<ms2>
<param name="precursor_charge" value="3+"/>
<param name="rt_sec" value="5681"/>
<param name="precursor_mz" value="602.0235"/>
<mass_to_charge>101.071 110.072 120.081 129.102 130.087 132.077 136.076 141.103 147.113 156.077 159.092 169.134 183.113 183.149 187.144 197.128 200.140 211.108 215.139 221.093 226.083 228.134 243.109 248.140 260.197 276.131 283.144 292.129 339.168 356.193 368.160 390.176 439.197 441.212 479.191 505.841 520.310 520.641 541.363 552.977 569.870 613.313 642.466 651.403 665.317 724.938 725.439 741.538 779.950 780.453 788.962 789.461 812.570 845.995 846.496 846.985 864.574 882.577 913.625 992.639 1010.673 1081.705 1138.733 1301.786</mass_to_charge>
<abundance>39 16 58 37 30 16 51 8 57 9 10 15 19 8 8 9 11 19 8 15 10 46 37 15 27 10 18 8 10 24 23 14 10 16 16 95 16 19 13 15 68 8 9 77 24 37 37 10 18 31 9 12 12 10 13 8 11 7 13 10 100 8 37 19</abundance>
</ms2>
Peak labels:
147.113	y1 +K
260.197	y2 +L
187.144	y3++ +L
642.466	y5 +RL
741.538	y6 +V
812.570	y7 +A
913.625	y8 +T
1010.673	y9 +P
505.841	y9++
1081.705	y10 +A
541.363	y10++
1138.733	y11 +G
569.870	y11++
1301.786	y12 +Y
651.403	y12++
724.938	y13++ +F
788.962	y14++ +Q
845.995	y15++ +N
228.134	b2 +IN
356.193	b3 +Q
129.102	y1-H2O
130.087	y1-NH3
779.950	y14-H2O++
780.453	y14-NH3++
211.108	b2-NH3
339.168	b3-NH3
200.140	a2
221.093	YG internal
243.109	NQ internal
292.129	YGA internal
368.160	FYG internal
390.176	NQF internal
439.197	QFY internal
101.071	immonium Q
120.081	immonium F
136.076	immonium Y
725.439	y13++ 13C
789.461	y14++ 13C
846.496	y15++ 13C
Leading candidate: INQFYGAPTAVRLLLK
How sure: 99%
Modifications: none
Calculated monoisotopic mass: 1803.0407 Da
Mass error: +4.4 ppm
Protein match: Acetyl-coenzyme A synthetase 2-like, mitochondrial (Acss1, Q99NB1)
Residues: 374-389
Organism: Mus musculus

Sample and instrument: Organism(s): Mus musculus. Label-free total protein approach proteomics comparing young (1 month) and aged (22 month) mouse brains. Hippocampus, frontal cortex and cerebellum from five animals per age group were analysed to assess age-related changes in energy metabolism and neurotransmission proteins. Recorded for this sample: strain: C57BL/10J; extract: SDS lysate, MED FASP LysC and trypsin digest. Digestion enzyme: trypsin. Peptides were fragmented with HCD and the spectra were recorded on Q Exactive HF.